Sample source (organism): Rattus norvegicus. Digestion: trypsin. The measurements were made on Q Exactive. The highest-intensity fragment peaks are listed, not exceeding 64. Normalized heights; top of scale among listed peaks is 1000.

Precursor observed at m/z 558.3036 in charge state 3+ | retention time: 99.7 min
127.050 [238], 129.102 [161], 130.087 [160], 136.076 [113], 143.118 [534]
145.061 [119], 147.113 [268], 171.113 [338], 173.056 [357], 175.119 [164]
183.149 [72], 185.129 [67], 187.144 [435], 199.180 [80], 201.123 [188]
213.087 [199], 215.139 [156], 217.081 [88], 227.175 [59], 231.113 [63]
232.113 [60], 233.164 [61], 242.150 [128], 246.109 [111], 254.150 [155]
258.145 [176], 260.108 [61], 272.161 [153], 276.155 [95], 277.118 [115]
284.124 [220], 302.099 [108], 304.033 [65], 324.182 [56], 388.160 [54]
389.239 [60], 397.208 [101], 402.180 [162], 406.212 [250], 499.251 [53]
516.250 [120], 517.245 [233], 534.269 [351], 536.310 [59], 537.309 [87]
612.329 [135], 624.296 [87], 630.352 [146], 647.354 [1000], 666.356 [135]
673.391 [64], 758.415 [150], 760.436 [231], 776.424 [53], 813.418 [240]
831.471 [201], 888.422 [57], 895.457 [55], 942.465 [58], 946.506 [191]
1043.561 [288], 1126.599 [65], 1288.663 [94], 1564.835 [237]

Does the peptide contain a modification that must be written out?
Yes. To report: carbamidomethylation on C14.

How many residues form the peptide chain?
It contains 16 residues.

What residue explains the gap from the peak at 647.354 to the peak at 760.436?
gap=113.082; residue=leucine or isoleucine (L/I); residue mass=113.084

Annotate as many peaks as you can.
147.113 y1 +K
406.212 y3 +C[+57.0215]V
534.269 y4 +Q
647.354 y5 +I
324.182 y5^2
760.436 y6 +I
831.471 y7 +A
946.506 y8 +D
1043.561 y9 +P
1288.663 y12 +SGT
171.113 b2 +AV
272.161 b3 +T
630.352 b7
129.102 y1-H2O
130.087 y1-NH3
517.245 y4-NH3
1126.599 y10-H2O
254.150 b3-H2O
612.329 b7-H2O
895.457 b10-H2O
143.118 a2
127.050 int. SG-H2O
145.061 int. SG
185.129 int. AI
187.144 int. TI-CO
199.180 int. II-CO
201.123 int. VT
213.087 int. PD
215.139 int. TI
227.175 int. II
232.113 int. C[+57.0215]V-CO
242.150 int. IQ
246.109 int. SGT
258.145 int. ISG
260.108 int. C[+57.0215]V
284.124 int. PDA
397.208 int. PDAI
402.180 int. IQC[+57.0215]

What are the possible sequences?
1) AVTISGTPDAIIQC[+57.0215]VK	high, 99%

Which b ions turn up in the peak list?
b2, b3 and b7.

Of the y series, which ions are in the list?
y1, y3, y4, y5, y6, y7, y8, y9 and y12.